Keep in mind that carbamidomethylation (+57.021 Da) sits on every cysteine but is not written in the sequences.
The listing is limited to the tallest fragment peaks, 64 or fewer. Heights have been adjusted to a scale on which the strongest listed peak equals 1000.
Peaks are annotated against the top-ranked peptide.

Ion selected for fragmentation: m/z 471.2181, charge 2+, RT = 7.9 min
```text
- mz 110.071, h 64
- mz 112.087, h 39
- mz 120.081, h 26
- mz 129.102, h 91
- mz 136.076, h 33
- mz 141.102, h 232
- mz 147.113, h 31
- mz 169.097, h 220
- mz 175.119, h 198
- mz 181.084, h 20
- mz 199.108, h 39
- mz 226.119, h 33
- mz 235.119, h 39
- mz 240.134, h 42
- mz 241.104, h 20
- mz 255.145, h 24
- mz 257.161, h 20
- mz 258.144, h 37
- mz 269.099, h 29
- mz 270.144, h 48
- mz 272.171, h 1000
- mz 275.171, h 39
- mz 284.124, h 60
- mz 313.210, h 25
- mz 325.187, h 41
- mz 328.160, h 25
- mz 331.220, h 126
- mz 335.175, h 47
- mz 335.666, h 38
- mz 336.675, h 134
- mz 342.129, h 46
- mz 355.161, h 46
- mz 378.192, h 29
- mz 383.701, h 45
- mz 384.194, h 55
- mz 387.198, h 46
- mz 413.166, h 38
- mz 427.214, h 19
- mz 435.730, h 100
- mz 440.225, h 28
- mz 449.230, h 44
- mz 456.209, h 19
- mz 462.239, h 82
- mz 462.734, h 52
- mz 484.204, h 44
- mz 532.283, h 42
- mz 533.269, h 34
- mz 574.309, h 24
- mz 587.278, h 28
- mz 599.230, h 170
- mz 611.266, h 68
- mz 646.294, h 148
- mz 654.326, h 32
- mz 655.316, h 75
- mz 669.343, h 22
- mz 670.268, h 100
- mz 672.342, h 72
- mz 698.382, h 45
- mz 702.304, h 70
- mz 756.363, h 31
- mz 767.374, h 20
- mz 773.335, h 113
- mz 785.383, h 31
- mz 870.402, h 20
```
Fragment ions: [(272.171, "y2+"), (141.102, "a2+"), (169.097, "b2+"), (175.119, "y1+"), (599.230, "int(PADEAN(+0.98))"), (773.335, "y7+"), (670.268, "b7+"), (702.304, "y6+"), (284.124, "int(PAD)"), (355.161, "b4+"), (387.198, "y3+"), (484.204, "b5+"), (240.134, "b3+"), (112.087, "R-NH3 immonium"), (413.166, "int(PADE)"), (587.278, "y5+"), (440.225, "y4-H2O+"), (255.145, "y2-NH3+"), (870.402, "y8+"), (456.209, "a5+")]
Best hit: APADEAN(+0.98)PR
How sure: 99%
Other contenders: none
Elemental formula: C38H60N12O16
Precursor mass error: -3.6 ppm
Share of listed intensity explained: 54%
Bond coverage: 8 of 8
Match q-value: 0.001
Residues the ladder does not order: none

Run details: Proteolysis was carried out with trypsin. The measurements used Orbitrap Exploris 480 as the mass spectrometer and HCD for fragmentation.